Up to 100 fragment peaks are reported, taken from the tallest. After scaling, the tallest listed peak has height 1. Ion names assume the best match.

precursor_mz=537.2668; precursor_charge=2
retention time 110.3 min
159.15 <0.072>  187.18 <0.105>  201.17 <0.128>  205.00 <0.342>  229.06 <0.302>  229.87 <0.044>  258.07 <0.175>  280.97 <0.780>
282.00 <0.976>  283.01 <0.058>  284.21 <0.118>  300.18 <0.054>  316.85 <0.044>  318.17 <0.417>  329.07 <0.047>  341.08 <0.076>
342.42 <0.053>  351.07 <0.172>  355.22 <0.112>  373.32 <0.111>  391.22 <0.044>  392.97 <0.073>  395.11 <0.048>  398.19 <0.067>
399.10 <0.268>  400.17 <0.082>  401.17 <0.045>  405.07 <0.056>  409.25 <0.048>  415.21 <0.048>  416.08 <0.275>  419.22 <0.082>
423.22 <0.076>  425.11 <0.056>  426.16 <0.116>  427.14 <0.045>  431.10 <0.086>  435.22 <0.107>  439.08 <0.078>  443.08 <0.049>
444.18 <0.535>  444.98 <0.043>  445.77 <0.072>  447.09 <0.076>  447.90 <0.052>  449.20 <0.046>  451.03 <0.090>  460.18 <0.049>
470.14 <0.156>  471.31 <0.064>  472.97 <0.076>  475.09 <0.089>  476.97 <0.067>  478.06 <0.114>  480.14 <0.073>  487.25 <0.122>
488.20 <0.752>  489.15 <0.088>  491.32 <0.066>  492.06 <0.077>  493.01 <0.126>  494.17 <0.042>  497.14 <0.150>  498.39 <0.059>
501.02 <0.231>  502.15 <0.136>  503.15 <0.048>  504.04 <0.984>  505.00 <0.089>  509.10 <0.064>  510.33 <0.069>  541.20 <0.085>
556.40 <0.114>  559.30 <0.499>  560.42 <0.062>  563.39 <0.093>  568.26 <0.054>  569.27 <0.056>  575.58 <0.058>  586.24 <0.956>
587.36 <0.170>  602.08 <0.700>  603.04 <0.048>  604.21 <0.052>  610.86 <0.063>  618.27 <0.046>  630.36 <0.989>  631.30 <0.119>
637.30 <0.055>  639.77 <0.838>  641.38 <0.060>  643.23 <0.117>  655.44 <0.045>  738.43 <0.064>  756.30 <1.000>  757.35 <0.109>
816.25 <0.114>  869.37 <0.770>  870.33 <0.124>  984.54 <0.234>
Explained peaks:
y2	205.00
y3	318.17
y4	431.10
y5	488.20
y6	559.30
y7	630.36
b2	187.18
b3	258.07
b4	444.18
b6	586.24
b7	643.23
b8	756.30
b9	869.37
b10	984.54
y3-H2O	300.18
b4-H2O	426.16
b5-H2O	497.14
b6-H2O	568.26
b8-H2O	738.43
a4	416.08
a5	487.25
b4-H2O 13C	427.14
y5 13C	489.15
y6 13C	560.42
b6 13C	587.36
y7 13C	631.30
b8 13C	757.35
b9 13C	870.33
Leading candidate: DAAWAAGIIDA (confident, 99%)
PTMs: none; Formula: C48H72N12O16; Mass error: +0.1 ppm; Matched intensity: 47%; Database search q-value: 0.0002; Protein match: Isoleucine--tRNA ligase, cytoplasmic (irs1, O13651); Species: Schizosaccharomyces pombe

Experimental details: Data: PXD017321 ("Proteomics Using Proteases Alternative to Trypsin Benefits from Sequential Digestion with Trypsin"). Species of origin: Schizosaccharomyces pombe OY26. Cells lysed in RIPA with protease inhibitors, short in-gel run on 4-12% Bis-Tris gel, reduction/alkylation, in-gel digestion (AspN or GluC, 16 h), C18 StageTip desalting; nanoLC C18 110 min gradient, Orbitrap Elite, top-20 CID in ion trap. Conditions of this sample: strain: oy26; material: whole cell lysate; extract: in-gel digest with AspN. Proteins were cut into peptides with Asp-N. Instrument = LTQ Orbitrap Elite; fragmentation = CID. Fragments were measured at unit resolution, so match them within 0.5 m/z.